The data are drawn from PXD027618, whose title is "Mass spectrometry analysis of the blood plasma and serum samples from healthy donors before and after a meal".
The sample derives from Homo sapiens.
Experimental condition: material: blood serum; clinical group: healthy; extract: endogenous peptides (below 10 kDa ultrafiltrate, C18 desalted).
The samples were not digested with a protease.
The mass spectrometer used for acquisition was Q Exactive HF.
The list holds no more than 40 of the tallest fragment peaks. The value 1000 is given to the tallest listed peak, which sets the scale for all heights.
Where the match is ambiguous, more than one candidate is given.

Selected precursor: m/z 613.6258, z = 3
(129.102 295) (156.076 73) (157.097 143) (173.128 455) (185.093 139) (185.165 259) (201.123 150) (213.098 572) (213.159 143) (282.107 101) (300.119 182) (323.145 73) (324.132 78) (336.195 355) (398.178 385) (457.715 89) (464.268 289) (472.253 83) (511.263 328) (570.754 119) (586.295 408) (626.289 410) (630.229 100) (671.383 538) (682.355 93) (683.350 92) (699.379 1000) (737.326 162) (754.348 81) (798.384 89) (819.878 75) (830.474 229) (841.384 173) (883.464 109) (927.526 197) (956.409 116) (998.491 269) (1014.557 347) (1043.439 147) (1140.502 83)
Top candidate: SLDRNLPSDSQDLGQHG
Confidence: confident, 99%
Modifications: none
Matched intensity: 72%
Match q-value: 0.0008
Protein's organism: Homo sapiens
Precursor neutral mass: 1837.856 Da
Order taken from the database: S1-L2, D3-R4, G14-Q15, H16-G17
Assignments: {"213.098": "y2", "398.178": "y4", "511.263": "y5", "626.289": "y6", "754.348": "y7", "841.384": "y8", "956.409": "y9", "1043.439": "y10", "1140.502": "y11", "570.754": "y11^2+", "819.878": "y15^2+", "201.123": "b2", "472.253": "b4", "586.295": "b5", "699.379": "b6", "883.464": "b8", "998.491": "b9", "323.145": "y3-H2O", "324.132": "y3-NH3", "737.326": "y7-NH3", "682.355": "b6-NH3", "173.128": "a2", "671.383": "a6", "157.097": "internal PS-CO", "185.093": "internal PS", "282.107": "internal PSD-H2O", "300.119": "internal PSD"}